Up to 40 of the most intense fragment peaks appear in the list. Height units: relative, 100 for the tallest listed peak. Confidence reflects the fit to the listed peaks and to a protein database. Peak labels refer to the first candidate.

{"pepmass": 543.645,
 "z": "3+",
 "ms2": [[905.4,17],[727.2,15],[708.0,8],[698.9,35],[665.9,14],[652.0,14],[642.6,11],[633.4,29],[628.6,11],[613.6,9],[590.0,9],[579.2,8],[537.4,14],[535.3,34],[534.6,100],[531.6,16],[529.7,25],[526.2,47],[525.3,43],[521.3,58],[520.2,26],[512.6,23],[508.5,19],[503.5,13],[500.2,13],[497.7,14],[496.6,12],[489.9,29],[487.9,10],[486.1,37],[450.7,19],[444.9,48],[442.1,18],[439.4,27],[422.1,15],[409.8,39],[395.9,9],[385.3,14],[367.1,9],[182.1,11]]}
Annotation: -
Candidates, best first: no confident match
Neutral mass: 1627.913 Da

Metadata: The biological source of the sample is Homo sapiens. Conditions of this sample: strain: BT474; material: isolated integrin-associated adhesion complexes. MS used: LTQ FT. Expect fragment mass errors of up to 0.5 m/z.